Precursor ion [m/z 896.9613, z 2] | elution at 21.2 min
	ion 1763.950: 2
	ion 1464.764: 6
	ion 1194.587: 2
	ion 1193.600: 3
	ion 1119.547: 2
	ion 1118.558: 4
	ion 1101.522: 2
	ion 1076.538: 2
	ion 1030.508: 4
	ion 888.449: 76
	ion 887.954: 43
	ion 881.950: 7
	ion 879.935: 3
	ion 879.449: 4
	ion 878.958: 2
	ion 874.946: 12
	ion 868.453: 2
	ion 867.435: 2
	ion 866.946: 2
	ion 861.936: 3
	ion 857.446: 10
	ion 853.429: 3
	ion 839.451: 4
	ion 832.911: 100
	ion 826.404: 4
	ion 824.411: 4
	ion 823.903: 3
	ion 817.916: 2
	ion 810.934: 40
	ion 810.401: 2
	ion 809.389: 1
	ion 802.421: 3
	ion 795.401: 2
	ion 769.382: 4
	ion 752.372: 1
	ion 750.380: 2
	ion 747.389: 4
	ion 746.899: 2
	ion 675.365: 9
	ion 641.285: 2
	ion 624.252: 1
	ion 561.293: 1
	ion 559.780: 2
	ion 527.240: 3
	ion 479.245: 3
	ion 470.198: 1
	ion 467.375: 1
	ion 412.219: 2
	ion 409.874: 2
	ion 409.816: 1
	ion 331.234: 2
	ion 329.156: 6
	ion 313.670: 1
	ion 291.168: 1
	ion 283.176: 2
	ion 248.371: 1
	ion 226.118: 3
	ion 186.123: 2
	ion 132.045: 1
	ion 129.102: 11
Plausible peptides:
1. GDRGTISTSSRPVSTSGK | confident
Share of listed intensity explained: 52%; Organism: Mus musculus
Assigned peaks: 129.102 y1-H2O, 186.123 y2-H2O, 291.168 y3, 329.156 b3, 470.198 b5-NH3, 479.245 y5, 559.780 b11 2+, 561.293 y6-NH3, 675.365 y7, 795.401 b16 2+, 802.421 y16-NH3 2+, 810.934 y16 2+, 823.903 b17 2+, 824.411 b17 2+ isotope, 868.453 y17 2+, 887.954 p-H2O 2+, 888.449 p-NH3 2+, 1101.522 b11-NH3, 1118.558 b11, 1193.600 y12, 1464.764 y15

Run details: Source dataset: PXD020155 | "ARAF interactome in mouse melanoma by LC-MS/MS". The sample under study is from Mus musculus. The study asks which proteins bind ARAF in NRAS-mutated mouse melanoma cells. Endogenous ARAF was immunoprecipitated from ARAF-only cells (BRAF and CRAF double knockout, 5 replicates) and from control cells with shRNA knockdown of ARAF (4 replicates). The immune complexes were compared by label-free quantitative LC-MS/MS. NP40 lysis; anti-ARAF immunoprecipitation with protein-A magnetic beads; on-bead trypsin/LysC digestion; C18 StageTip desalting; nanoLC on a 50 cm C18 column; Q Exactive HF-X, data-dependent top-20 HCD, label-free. Sample conditions: strain: NRAS-mutated mouse melanoma cells; material: cultured melanoma cells; medium: HAM F-12 with 10% fetal bovine serum; extract: anti-ARAF immunoprecipitation, on-bead tryptic digest. Proteins were digested with trypsin. Fragment spectra were generated by HCD and measured on Q Exactive HF-X.